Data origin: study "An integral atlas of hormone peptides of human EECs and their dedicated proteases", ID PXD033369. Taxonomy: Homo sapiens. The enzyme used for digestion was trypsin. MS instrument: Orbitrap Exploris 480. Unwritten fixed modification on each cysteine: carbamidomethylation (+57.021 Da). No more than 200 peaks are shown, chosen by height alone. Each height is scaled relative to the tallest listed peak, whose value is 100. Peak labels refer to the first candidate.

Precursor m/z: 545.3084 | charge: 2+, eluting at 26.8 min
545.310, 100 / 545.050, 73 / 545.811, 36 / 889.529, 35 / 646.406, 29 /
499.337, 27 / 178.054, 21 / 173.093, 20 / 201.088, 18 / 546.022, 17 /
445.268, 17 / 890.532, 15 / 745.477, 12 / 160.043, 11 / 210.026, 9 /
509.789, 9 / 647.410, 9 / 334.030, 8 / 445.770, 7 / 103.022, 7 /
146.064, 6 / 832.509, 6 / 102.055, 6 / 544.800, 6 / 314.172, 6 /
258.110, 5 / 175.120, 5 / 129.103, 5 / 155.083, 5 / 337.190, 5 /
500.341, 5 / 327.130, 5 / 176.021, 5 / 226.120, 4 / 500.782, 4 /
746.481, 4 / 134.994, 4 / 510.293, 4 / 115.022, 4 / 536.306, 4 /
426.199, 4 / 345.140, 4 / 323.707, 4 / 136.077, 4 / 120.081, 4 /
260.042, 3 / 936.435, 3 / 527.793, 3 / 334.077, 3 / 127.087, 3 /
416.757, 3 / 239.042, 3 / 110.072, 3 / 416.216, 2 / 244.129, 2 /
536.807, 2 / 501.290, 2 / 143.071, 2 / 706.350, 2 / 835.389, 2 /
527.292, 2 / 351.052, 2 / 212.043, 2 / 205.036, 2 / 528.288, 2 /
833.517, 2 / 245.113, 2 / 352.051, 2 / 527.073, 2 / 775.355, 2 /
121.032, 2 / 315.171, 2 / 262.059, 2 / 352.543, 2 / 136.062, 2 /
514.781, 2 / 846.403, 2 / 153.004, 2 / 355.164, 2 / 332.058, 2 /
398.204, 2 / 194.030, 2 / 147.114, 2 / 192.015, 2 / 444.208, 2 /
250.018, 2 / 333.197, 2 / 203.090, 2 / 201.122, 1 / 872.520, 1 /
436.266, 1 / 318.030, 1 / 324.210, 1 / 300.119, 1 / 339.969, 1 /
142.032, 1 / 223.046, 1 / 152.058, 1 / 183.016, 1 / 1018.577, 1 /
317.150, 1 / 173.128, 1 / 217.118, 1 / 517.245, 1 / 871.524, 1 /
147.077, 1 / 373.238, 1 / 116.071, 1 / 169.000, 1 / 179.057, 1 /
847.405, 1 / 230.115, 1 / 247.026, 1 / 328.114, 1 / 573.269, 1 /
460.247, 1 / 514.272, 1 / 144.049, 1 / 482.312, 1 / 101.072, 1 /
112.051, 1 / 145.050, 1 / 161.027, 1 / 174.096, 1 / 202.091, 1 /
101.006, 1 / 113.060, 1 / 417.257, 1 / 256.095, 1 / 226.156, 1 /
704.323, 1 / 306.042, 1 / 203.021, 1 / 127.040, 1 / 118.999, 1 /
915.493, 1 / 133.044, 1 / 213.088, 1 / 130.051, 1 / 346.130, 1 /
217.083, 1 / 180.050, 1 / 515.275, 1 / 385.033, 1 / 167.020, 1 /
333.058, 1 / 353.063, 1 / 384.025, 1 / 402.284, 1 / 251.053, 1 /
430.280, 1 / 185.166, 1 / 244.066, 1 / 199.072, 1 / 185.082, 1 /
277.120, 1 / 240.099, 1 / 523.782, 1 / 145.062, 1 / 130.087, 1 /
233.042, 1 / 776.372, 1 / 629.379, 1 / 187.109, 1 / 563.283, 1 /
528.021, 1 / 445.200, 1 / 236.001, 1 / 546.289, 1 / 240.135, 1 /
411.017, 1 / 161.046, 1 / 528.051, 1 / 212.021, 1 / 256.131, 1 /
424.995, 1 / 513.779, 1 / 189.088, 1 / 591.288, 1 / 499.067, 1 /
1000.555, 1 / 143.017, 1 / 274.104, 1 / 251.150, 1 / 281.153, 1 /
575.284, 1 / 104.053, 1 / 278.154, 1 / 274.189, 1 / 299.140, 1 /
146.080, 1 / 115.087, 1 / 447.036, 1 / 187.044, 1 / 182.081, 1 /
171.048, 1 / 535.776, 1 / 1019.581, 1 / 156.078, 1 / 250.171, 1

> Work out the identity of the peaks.
175.12  y1 +R
274.19  y2 +V
402.28  y3 +K
499.34  y4 +P
646.41  y5 +F
323.71  y5(2+)
745.48  y6 +V
373.24  y6(2+)
832.51  y7 +S
416.76  y7(2+)
889.53  y8 +G
445.27  y8(2+)
1018.58  y9 +E
509.79  y9(2+)
201.09  b2 +AE
258.11  b3 +G
345.14  b4 +S
444.21  b5 +V
915.49  b9
482.31  y4-NH3
629.38  y5-NH3
871.52  y8-H2O
436.27  y8-H2O(2+)
1000.56  y9-H2O
500.78  y9-H2O(2+)
240.10  b3-H2O
327.13  b4-H2O
426.20  b5-H2O
573.27  b6-H2O
173.09  a2
230.12  a3
416.22  a5
536.31  parent-H2O(2+)
545.31  parent(2+)
145.06  internal GS
187.11  internal SV
226.12  internal GSV-H2O
226.16  internal PK
244.13  internal GSV
256.10  internal EGS-H2O
274.10  internal EGS
102.06  E immonium
120.08  F immonium
174.10  a2 isotope
202.09  b2 isotope
324.21  y5(2+) isotope
417.26  y7(2+) isotope
445.77  y8(2+) isotope
500.34  y4 isotope
510.29  y9(2+) isotope
536.81  parent-H2O(2+) isotope
545.81  parent(2+) isotope
647.41  y5 isotope
746.48  y6 isotope
833.52  y7 isotope
872.52  y8-H2O isotope
890.53  y8 isotope
1019.58  y9 isotope

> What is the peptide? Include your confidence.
{"AEGSVFPKVR": "high, 99%"}

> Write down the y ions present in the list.
y1, y2, y3, y4, y5, y6, y7, y8 and y9.

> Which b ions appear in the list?
b2, b3, b4, b5 and b9.